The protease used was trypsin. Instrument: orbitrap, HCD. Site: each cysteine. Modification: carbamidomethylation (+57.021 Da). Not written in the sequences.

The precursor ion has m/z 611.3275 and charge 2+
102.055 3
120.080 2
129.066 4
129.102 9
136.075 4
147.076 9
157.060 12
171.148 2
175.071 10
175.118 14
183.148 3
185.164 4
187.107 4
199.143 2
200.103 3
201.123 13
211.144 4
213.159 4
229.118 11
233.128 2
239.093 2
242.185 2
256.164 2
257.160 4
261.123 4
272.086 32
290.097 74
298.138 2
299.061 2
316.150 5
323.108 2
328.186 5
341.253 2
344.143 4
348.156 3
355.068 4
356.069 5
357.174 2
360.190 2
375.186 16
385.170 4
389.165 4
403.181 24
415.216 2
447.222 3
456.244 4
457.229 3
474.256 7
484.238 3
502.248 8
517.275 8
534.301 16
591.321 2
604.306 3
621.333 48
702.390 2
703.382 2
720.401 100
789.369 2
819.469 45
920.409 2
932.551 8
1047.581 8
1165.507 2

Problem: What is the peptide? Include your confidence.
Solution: {"SSDLVVSPYVR": 0.99}

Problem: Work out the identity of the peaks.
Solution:
m/z 175.12: y1
m/z 534.30: y4
m/z 621.33: y5
m/z 720.40: y6
m/z 819.47: y7
m/z 932.55: y8
m/z 1047.58: y9
m/z 175.07: b2
m/z 290.10: b3
m/z 403.18: b4
m/z 502.25: b5
m/z 257.16: y2-NH3
m/z 517.28: y4-NH3
m/z 604.31: y5-NH3
m/z 702.39: y6-H2O
m/z 157.06: b2-H2O
m/z 272.09: b3-H2O
m/z 385.17: b4-H2O
m/z 484.24: b5-H2O
m/z 147.08: a2
m/z 375.19: a4
m/z 474.26: a5
m/z 171.15: int VV-CO
m/z 185.16: int LV-CO
m/z 187.11: int VS
m/z 199.14: int VV
m/z 201.12: int DL-CO
m/z 213.16: int LV
m/z 229.12: int DL
m/z 233.13: int PY-CO
m/z 261.12: int PY
m/z 298.14: int SDL-H2O
m/z 316.15: int SDL
m/z 328.19: int DLV
m/z 348.16: int SPY
m/z 360.19: int PYV
m/z 415.22: int SDLV
m/z 447.22: int VSPY
m/z 136.08: imm(Y)

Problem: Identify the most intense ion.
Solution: m/z 720.401: y6, the last 6 residues (VSPYVR), charge 1+.

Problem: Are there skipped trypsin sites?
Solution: No.

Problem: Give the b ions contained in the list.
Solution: b2, b3, b4 and b5.